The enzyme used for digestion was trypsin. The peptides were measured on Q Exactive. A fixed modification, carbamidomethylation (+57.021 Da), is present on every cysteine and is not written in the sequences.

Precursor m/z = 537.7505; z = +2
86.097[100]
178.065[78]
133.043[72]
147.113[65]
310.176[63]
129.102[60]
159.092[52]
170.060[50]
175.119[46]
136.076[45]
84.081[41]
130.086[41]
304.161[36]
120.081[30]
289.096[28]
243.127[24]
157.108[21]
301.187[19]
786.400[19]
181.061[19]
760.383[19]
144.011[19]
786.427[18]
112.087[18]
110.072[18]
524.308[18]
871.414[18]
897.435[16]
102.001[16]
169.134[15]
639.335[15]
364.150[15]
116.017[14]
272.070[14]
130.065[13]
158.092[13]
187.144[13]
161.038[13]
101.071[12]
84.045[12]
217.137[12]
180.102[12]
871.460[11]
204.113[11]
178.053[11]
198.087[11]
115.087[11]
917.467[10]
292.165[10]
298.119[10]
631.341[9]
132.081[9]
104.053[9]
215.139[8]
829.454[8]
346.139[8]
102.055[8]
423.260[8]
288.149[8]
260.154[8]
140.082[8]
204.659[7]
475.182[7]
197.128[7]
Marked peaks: 147.11 (y1); 310.18 (y2); 423.26 (y3); 524.31 (y4); 639.34 (y5); 786.40 (y6); 289.10 (b2); 129.10 (y1-H2O); 130.09 (y1-NH3); 292.17 (y2-H2O); 897.44 (y7-NH3); 272.07 (b2-NH3); 133.04 (a1); 346.14 (FDT-H2O internal); 364.15 (FDT internal); 84.05 (imm. Q-NH3); 84.08 (imm. K-NH3); 86.10 (imm. L/I); 101.07 (imm. Q); 120.08 (imm. F); 136.08 (imm. Y)
Candidate peptides: {"CQFDTIYK": "very high, 99%"}
Error: +1.2 ppm | Explained intensity: 48% | Bonds covered: 6 of 7 | Order not shown by the fragments: C1-Q2